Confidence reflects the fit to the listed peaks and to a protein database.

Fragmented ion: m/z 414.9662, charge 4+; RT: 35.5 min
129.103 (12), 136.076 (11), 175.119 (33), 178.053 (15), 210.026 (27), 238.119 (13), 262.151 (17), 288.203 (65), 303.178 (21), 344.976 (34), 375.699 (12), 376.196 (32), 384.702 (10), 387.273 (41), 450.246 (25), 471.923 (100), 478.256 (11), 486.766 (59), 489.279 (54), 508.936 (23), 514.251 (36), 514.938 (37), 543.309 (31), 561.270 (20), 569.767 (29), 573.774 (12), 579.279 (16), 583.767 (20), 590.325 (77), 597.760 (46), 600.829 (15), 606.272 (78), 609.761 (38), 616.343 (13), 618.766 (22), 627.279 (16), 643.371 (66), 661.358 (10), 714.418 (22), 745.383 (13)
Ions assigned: y_1 (175.12); y_2 (288.20); y_3 (387.27); y_6 (616.34); y_7 (745.38); y_9++ (486.77); y_10++ (543.31); y_13+++ (471.92); y_14+++ (514.94); y_9-NH3++ (478.26); b_11-NH3++ (569.77); b_12-NH3++ (627.28)
Sequence: NEGRDLAREGGDVIR [99%]
Mods: none
Elemental formula: C66H113N25O25
Intensity explained: 36%
Backbone bonds with an ion: 9 of 14
Protein's organism: Chlamydomonas reinhardtii
Order not fixed by the main ion series: G3-D5, A7-R8, G10-D12

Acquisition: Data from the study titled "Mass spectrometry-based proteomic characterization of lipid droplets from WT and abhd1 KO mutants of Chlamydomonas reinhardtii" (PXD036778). Sample from Chlamydomonas reinhardtii. Sample conditions: material: isolated lipid droplets; treatment: nitrogen starvation; genotype: abhd1-1 knockout. Proteolysis was carried out with trypsin. Instrument: Q Exactive HF.